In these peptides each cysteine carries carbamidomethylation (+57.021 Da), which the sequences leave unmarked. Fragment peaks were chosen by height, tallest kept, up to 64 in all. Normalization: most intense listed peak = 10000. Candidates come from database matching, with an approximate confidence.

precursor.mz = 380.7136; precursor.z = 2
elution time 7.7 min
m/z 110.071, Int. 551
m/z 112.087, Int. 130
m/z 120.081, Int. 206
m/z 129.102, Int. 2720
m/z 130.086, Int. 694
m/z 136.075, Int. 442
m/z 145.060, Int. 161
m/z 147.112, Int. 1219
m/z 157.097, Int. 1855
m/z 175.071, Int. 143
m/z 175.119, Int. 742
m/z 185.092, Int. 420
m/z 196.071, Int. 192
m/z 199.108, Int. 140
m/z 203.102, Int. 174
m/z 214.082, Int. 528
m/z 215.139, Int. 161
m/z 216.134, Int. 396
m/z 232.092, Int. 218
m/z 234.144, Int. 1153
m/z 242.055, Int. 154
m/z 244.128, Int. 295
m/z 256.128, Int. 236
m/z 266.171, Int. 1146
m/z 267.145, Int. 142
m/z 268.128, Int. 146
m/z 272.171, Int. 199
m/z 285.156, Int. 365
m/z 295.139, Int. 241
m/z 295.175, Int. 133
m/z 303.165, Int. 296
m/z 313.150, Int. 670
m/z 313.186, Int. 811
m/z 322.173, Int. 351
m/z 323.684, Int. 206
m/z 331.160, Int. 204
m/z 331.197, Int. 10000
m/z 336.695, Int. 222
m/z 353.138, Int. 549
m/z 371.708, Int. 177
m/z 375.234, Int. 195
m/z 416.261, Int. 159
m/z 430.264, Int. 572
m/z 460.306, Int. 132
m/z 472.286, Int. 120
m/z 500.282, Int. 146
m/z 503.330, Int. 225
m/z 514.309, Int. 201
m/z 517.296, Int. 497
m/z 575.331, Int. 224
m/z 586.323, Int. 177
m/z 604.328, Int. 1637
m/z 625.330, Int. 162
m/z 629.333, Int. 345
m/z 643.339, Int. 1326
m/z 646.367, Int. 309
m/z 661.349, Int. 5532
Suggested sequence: VGSSVPSK (confident, 99%)
PTMs: none; Calculated mass: 759.4127 Da; Matched intensity: 79%; Bonds covered: 7 of 7; From protein: Myomesin-3 (MYOM3, Q5VTT5); Location: 453-460; Species: Homo sapiens; Residues the ladder does not order: none
Peak labels: y(1)+ (147.112), y(2)+ (234.144), y(3)+ (331.197), y(4)+ (430.264), y(5)+ (517.296), y(6)+ (604.328), y(7)+ (661.349), b(2)+ (157.097), b(3)+ (244.128), b(4)+ (331.160), y(1)-NH3+ (130.086), y(3)-H2O+ (313.186), y(6)-H2O+ (586.323), y(7)-H2O+ (643.339), y(7)-H2O++ (322.173), b(4)-H2O+ (313.150), a(2)+ (129.102), a(3)+ (216.134), a(4)+ (303.165), precursor-H2O++ (371.708), GS internal (145.060), SS internal (175.071), PS internal (185.092), GSS-H2O internal (214.082), GSS internal (232.092)

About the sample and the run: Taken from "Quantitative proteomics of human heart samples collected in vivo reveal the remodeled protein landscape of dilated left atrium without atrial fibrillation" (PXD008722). Sampled organism(s): Homo sapiens. Sample conditions: material: right atrium biopsy; clinical group: mitral valve regurgitation; fraction: 11. Protease used: trypsin. Fragmentation by HCD; spectra measured on Q Exactive.